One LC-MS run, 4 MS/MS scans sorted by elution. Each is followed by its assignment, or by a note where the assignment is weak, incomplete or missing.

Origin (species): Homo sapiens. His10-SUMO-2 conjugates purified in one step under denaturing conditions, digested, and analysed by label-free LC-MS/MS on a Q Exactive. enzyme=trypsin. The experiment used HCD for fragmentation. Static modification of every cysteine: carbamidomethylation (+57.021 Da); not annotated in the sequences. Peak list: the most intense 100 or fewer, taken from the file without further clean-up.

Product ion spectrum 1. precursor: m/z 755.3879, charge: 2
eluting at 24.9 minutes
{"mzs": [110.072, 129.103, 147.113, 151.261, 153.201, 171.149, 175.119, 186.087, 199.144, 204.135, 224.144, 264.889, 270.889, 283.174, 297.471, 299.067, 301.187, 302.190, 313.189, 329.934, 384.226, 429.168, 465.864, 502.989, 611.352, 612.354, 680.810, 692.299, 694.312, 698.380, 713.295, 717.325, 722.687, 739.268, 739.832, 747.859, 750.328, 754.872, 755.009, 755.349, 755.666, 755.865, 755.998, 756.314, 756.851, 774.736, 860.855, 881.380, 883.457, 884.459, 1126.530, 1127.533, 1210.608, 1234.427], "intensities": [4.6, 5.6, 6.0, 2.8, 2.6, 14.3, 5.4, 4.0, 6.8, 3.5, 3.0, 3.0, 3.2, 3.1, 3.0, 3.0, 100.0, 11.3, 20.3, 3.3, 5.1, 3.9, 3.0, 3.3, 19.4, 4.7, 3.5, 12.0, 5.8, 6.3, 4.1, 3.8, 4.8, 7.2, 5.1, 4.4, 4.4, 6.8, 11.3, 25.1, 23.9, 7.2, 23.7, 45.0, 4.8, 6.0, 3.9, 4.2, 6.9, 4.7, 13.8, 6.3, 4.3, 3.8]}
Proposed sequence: VVNAN[Deamidated]QNASPNVPGK
Conf.: tentative, 50%
Next best: VVNANQ[Deamidated]NASPNVPGK (tentative, 45%)
The fragments leave the site open.
What each peak is for the leading candidate: 129.103 = y1-H2O; 147.113 = y1; 171.149 = a2; 186.087 = internal NA; 199.144 = b2; 204.135 = y2; 301.187 = y3; 302.190 = y3 isotope; 313.189 = b3; 384.226 = b4; 611.352 = y6; 612.354 = y6 isotope; 698.380 = y7; 883.457 = y9; 884.459 = y9 isotope; 1126.530 = y11; 1127.533 = y11 isotope

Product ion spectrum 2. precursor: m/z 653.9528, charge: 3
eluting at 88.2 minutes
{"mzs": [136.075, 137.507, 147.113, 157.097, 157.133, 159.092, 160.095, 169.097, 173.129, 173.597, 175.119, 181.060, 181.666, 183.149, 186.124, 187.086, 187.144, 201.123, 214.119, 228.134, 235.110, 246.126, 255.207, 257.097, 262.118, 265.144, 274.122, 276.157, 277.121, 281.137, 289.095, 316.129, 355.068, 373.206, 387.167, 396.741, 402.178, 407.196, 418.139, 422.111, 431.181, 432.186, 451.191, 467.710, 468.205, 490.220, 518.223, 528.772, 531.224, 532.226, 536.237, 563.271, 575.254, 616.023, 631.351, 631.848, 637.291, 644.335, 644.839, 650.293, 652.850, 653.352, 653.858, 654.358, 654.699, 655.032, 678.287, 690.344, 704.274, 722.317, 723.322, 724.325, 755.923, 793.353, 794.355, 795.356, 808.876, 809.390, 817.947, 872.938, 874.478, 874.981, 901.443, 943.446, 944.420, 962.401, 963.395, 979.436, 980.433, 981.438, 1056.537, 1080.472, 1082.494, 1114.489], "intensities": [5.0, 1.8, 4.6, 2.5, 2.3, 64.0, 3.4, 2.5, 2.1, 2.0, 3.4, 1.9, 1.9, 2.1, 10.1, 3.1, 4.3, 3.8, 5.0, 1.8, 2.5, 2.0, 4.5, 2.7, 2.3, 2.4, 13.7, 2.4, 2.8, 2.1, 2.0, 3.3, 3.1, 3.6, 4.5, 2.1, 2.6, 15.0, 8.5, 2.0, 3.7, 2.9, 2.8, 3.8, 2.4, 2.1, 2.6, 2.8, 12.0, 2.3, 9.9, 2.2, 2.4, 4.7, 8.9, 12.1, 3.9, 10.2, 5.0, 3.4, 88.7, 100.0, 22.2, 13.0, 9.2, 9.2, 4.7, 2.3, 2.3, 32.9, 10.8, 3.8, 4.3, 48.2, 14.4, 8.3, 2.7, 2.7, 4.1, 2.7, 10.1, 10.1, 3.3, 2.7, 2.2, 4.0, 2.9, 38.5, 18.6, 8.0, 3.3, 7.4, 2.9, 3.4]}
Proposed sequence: ICQEFNSTWAWEMEK as its M+1 isotope
Conf.: good, 90%
What each peak is: 147.113 = y1; 159.092 = imm W; 160.095 = imm W isotope; 246.126 = a2; 262.118 = internal FN; 274.122 = b2; 276.157 = y2; 277.121 = internal EF; 289.095 = internal CQ; 316.129 = internal WE; 387.167 = internal AWE; 402.178 = b3; 407.196 = y3; 418.139 = internal CQE; 490.220 = y7^2+; 518.223 = y4-H2O; 531.224 = b4; 532.226 = b4 isotope; 536.237 = y4; 575.254 = y9-H2O^2+; 650.293 = a5; 678.287 = b5; 722.317 = y5; 723.322 = y5 isotope; 724.325 = y5 2nd isotope; 793.353 = y6; 794.355 = y6 isotope; 795.356 = y6 2nd isotope; 962.401 = b8-H2O; 979.436 = y7; 980.433 = y7 isotope; 981.438 = y7 2nd isotope; 1080.472 = y8

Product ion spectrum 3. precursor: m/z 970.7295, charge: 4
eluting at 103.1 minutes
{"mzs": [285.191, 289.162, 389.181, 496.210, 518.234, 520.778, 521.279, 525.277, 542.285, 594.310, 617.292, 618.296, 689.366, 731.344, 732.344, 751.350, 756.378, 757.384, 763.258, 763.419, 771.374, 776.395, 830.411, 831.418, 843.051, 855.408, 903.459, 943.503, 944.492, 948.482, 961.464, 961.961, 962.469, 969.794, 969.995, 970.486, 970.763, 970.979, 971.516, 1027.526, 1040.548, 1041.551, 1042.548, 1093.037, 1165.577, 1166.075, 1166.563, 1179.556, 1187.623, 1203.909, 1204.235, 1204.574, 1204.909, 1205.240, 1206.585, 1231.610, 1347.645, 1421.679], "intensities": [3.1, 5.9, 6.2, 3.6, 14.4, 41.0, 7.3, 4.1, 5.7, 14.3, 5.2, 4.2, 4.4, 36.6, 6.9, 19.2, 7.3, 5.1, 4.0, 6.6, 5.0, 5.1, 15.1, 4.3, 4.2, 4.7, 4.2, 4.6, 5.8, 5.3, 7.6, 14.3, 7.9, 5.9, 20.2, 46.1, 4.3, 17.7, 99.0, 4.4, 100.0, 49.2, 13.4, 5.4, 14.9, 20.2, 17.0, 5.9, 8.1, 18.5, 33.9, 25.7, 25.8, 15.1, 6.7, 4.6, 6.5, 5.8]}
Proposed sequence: AGIATQFSTAN[Deamidated]GQVNLRGPGTSAEFSEFPLVNVNDNR
Conf.: fair, 70%
Next best: AGIATQFSTANGQ[Deamidated]VNLRGPGTSAEFSEFPLVNVNDNR (speculative, 10%); AGIATQFSTANGQVN[Deamidated]LRGPGTSAEFSEFPLVNVNDNR (speculative, 10%)
The fragments leave the site open.
What each peak is for the leading candidate: 289.162 = y2; 518.234 = y4; 520.778 = y9^2+; 521.279 = y9^2+ isotope; 525.277 = b6-NH3; 542.285 = b6; 594.310 = y10^2+; 617.292 = y5; 618.296 = y5 isotope; 689.366 = b7; 731.344 = y6; 732.344 = y6 isotope; 776.395 = b8; 830.411 = y7; 831.418 = y7 isotope; 943.503 = y8; 948.482 = b10; 961.464 = y17-NH3^2+; 961.961 = y17-NH3^2+ isotope; 962.469 = y17-NH3^2+ 2nd isotope; 1040.548 = y9; 1041.551 = y9 isotope; 1042.548 = y9 2nd isotope; 1165.577 = b24^2+; 1166.075 = b24^2+ isotope; 1187.623 = y10; 1347.645 = b14

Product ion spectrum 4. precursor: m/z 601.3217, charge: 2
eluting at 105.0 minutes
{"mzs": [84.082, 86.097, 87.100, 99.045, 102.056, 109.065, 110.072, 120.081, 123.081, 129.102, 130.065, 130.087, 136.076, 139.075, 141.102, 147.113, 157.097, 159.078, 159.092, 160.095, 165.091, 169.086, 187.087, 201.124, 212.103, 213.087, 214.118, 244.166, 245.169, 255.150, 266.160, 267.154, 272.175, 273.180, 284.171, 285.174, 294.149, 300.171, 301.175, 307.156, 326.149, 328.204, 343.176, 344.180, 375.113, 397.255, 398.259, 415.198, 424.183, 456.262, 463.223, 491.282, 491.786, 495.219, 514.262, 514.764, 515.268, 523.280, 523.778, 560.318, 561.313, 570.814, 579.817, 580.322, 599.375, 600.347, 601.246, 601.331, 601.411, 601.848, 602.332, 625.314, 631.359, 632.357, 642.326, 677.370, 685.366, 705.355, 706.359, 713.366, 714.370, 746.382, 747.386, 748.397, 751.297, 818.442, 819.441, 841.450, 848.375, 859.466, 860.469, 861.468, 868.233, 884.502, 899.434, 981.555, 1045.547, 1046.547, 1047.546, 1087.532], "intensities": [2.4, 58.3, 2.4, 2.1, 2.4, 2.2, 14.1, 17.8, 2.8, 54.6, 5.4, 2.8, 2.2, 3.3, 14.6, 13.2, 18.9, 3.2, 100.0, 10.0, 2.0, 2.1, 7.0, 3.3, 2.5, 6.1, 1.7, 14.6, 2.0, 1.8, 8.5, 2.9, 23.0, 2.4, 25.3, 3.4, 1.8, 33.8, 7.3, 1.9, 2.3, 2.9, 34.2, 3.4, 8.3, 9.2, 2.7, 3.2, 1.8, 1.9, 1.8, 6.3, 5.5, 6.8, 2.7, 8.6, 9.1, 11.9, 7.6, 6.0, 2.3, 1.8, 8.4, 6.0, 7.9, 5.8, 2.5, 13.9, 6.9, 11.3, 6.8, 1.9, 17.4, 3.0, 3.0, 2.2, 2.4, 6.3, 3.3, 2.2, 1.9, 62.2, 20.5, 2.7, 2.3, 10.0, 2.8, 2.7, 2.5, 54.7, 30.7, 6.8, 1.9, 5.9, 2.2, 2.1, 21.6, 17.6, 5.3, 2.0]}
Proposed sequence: [Carbamyl]-LWLDAYLHK
Conf.: firm, 99%
What each peak is: 84.082 = imm K-NH3; 86.097 = imm L/I; 87.100 = imm L/I isotope; 110.072 = imm H; 129.102 = a1; 130.087 = y1-NH3; 136.076 = imm Y; 147.113 = y1; 157.097 = b1; 159.092 = imm W; 160.095 = imm W isotope; 266.160 = y2-H2O; 272.175 = internal WL-CO; 273.180 = internal WL-CO isotope; 284.171 = y2; 285.174 = y2 isotope; 300.171 = internal WL; 301.175 = internal WL isotope; 343.176 = b2; 344.180 = b2 isotope; 397.255 = y3; 398.259 = y3 isotope; 415.198 = internal WLD; 456.262 = b3; 514.764 = y8-NH3^2+; 515.268 = y8-NH3^2+ isotope; 523.280 = y8^2+; 523.778 = y8^2+ isotope; 560.318 = y4; 631.359 = y5; 632.357 = y5 isotope; 642.326 = b5; 746.382 = y6; 747.386 = y6 isotope; 841.450 = y7-H2O; 859.466 = y7; 860.469 = y7 isotope; 861.468 = y7 2nd isotope; 1045.547 = y8; 1046.547 = y8 isotope; 1047.546 = y8 2nd isotope